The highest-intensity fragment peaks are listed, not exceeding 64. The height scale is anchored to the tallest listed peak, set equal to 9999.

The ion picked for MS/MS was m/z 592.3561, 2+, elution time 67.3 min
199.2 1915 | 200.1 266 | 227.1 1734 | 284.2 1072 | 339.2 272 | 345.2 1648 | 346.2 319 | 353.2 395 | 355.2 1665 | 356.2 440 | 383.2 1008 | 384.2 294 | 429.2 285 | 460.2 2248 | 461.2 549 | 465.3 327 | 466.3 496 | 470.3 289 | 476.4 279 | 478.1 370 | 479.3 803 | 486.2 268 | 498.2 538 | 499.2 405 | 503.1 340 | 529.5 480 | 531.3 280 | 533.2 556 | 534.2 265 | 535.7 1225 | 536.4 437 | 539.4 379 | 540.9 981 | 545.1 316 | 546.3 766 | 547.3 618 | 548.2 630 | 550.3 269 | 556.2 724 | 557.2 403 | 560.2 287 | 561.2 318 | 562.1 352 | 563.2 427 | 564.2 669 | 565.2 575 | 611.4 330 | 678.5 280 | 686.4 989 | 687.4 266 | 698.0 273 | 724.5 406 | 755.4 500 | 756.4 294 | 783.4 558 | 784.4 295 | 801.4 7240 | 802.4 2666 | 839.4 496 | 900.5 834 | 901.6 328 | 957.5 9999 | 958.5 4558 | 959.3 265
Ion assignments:
y3: 345.2
y4: 460.2
y6: 686.4
y7: 801.4
y8: 900.5
y9: 957.5
y9^2: 479.3
y10^2: 535.7
b2: 227.1
b3: 284.2
b4: 383.2
b5: 498.2
b6: 611.4
b7: 724.5
b8: 839.4
y5-17: 556.2
y7-18: 783.4
a2: 199.2
a4: 355.2
b4+i: 384.2
y4+i: 461.2
y6+i: 687.4
y7+i: 802.4
y8+i: 901.6
y9+i: 958.5
Candidates:
1. LLGVS[Formyl]LLDGLR: 0.90
Chemical formula: C53H94N14O16 | Theoretical neutral mass: 1182.6972 Da | Precursor mass error: +0.4 ppm | Bond coverage: 8 of 10 | Precursor neutral mass: 1182.698 Da

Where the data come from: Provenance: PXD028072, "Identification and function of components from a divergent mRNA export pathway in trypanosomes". This one is from Trypanosoma cruzi Dm28c. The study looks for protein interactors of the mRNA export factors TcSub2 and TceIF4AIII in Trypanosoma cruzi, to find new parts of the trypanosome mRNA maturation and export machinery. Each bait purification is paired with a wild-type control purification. Recorded for this sample: strain: Dm28c; treatment: pull-down bait TcSub2. The proteins were cleaved with trypsin. Instrument = LTQ Orbitrap XL ETD. Expect fragment mass errors of up to 0.5 m/z.